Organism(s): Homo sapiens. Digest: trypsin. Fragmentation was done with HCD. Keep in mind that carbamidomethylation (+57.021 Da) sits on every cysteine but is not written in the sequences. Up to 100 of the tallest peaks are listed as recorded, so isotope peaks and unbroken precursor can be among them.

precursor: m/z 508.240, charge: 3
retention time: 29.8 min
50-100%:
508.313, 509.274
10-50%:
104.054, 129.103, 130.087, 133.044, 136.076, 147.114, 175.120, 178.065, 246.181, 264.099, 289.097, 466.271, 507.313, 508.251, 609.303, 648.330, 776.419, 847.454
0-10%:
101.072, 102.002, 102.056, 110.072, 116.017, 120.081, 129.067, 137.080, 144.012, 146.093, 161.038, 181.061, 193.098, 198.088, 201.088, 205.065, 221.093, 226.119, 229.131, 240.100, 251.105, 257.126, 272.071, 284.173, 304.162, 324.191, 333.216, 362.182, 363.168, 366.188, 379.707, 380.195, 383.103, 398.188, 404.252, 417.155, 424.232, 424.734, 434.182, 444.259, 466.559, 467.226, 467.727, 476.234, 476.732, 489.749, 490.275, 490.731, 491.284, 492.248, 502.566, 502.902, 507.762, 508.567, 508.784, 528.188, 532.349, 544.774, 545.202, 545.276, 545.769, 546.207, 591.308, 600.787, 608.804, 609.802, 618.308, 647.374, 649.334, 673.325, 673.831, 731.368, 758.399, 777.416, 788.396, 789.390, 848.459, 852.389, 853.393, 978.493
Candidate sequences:
1. CQQQMAEDKASVK [0.99]
PTMs: only the fixed ones
Chemical formula: C60H103N19O23S2
Calculated monoisotopic mass: 1521.6916 Da
Intensity explained: 35%
Measured neutral mass: 1521.698 Da
Peak assignments: 101.072 [Q immonium] | 102.056 [E immonium] | 104.054 [M immonium] | 129.103 [y1-H2O] | 130.087 [y1-NH3] | 133.044 [a1] | 147.114 [y1] | 246.181 [y2] | 272.071 [b2-NH3] | 289.097 [b2] | 324.191 [y6++] | 333.216 [y3] | 379.707 [y7-H2O++] | 380.195 [y7-NH3++] | 404.252 [y4] | 417.155 [b3] | 424.232 [y8++] | 424.734 [y8++ 13C] | 489.749 [y9++] | 502.566 [p-NH3+++] | 502.902 [p-NH3+++ 13C] | 528.188 [b4-NH3] | 532.349 [y5] | 544.774 [y10-H2O++] | 545.276 [y10-H2O++ 13C] | 608.804 [y11-H2O++] | 609.303 [y11-NH3++] | 609.802 [y11-NH3++ 13C] | 647.374 [y6] | 673.325 [y12-NH3++] | 673.831 [y12-NH3++ 13C] | 758.399 [y7-H2O] | 776.419 [y7] | 777.416 [y7 13C] | 847.454 [y8] | 848.459 [y8 13C] | 978.493 [y9]